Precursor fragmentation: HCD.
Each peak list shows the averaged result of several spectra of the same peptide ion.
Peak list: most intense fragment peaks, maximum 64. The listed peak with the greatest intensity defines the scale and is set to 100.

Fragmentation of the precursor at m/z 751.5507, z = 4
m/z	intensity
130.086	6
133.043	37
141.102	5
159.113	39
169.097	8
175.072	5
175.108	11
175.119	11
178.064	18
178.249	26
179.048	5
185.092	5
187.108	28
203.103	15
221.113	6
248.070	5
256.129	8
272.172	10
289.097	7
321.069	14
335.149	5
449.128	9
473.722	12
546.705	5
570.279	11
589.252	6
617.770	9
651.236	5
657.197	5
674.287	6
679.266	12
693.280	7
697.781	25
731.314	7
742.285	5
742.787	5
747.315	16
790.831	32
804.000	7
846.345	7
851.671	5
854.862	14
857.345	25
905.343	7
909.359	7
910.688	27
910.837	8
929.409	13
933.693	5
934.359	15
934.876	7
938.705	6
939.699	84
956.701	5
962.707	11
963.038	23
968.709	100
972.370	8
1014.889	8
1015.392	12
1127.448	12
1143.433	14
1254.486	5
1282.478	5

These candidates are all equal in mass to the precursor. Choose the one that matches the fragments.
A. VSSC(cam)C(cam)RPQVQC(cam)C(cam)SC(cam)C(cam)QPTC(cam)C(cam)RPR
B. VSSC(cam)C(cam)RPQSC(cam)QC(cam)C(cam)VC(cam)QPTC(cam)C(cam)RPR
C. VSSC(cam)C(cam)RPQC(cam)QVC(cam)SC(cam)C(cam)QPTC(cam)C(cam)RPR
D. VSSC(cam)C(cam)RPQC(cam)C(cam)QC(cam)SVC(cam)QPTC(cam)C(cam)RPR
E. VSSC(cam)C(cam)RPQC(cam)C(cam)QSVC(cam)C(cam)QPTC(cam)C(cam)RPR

E: VSSC(cam)C(cam)RPQC(cam)C(cam)QSVC(cam)C(cam)QPTC(cam)C(cam)RPR. b and y ions matched to peaks: 13 for A, 13 for B, 14 for C, 15 for D and 17 for E.

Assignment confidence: 0.99
Peaks accounted for: 133.043 immonium C(cam) | 159.113 a2 | 169.097 b2-18 | 175.072 SS internal | 175.119 y1 | 187.108 b2 | 248.070 SC(cam) internal | 256.129 b3-18 | 272.172 y2 | 289.097 QC(cam) internal | 321.069 C(cam)C(cam) internal | 449.128 QC(cam)C(cam) internal | 473.722 y7^2 | 617.770 y9^2 | 697.781 y10^2 | 731.314 y5-17 | 747.315 y11^2 | 790.831 y12^2 | 804.000 y18^3 | 846.345 y13-17^2 | 854.862 y13^2 | 857.345 y19^3 | 910.688 y20^3 | 929.409 y7-17 | 934.876 y14^2 | 939.699 y21^3 | 968.709 y22^3 | 1014.889 y15^2 | 1015.392 y15^2 M+1 | 1127.448 y17^2